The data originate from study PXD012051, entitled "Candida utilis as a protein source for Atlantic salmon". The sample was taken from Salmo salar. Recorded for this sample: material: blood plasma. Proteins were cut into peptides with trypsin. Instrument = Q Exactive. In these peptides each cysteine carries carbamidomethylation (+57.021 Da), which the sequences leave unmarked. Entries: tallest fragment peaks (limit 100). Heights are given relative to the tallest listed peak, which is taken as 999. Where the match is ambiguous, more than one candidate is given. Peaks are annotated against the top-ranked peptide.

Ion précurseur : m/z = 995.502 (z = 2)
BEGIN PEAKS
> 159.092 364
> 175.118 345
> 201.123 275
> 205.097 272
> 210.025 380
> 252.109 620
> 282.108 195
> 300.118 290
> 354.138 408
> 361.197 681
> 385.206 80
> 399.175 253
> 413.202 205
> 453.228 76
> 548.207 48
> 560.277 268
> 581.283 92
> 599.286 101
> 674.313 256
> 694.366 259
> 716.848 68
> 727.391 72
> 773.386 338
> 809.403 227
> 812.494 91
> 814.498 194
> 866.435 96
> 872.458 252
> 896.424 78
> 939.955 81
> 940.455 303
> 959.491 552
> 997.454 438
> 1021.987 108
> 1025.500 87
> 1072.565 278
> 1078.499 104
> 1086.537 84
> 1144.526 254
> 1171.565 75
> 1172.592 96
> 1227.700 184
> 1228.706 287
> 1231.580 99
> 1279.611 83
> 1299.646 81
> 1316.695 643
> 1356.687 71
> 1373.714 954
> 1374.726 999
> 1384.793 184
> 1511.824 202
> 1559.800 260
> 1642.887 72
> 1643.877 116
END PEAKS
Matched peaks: 159.092 [immonium W] | 175.118 [y1] | 300.118 [b3-18] | 413.202 [b4-18] | 560.277 [y5] | 599.286 [b5-18] | 674.313 [b6] | 773.386 [y7] | 872.458 [y8] | 959.491 [y9] | 1072.565 [y10] | 1316.695 [b12] | 1356.687 [y13-17] | 1373.714 [y13] | 1374.726 [y13 isotope] | 1559.800 [y14]
Candidate: ETSLWGPFLSVVNGEQAR
How sure: confident
Elemental formula: C89H136N24O28; Calculated monoisotopic mass: 1988.9956 Da; Matched intensity: 45%; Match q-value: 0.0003; Protein's organism: Salmo salar